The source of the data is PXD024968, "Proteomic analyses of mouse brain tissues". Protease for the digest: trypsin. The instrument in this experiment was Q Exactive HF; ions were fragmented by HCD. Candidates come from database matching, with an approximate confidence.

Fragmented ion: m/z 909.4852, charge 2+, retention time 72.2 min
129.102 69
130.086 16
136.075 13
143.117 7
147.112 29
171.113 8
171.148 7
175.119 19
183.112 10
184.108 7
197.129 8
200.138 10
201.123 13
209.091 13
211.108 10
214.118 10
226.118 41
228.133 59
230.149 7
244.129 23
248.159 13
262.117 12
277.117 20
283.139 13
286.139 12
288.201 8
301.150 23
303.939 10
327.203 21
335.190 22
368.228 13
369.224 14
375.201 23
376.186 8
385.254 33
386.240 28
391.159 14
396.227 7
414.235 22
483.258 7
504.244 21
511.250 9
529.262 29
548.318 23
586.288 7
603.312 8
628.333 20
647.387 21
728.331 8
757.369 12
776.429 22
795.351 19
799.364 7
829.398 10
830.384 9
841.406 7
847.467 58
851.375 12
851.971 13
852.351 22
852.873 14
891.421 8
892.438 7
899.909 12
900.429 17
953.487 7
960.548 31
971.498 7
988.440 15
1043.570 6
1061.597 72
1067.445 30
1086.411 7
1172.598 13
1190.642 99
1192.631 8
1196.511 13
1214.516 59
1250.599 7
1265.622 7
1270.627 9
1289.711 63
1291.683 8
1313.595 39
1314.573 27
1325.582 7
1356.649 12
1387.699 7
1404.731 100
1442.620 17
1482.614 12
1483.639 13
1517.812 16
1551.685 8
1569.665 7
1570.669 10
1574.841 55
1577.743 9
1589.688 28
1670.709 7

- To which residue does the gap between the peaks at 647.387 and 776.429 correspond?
  The gap is 129.042, which matches glutamate (E), residue mass 129.043.

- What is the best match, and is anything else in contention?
  DKGIDVETIAEVYPIR
Confidence in the match: firm
Close rivals: none

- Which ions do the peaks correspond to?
  175.119 y1
288.201 y2
385.254 y3
548.318 y4
647.387 y5
776.429 y6
847.467 y7
960.548 y8
1061.597 y9
1190.642 y10
1289.711 y11
1404.731 y12
1517.812 y13
1574.841 y14
851.971 y15²⁺
244.129 b2
301.150 b3
414.235 b4
529.262 b5
628.333 b6
757.369 b7
971.498 b9
586.288 b11²⁺
368.228 y3-NH3
1387.699 y12-NH3
226.118 b2-H2O
283.139 b3-H2O
396.227 b4-H2O
511.250 b5-H2O
953.487 b9-H2O
386.240 a4
143.117 GI-CO internal
171.113 GI internal
286.139 GID internal
136.075 Y immonium

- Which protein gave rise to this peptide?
  Phosphorylase b kinase regulatory subunit alpha, skeletal muscle isoform (Phka1, P18826), residues 457 to 472.

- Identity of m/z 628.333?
  The signal at m/z 628.333 corresponds to b6, namely the first 6 residues (DKGIDV), charge 1+.

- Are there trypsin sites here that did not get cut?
  Uncut after K2; total 1.

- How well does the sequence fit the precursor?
  The theoretical value, m/z 909.4858, yields a relative error of -0.7 ppm.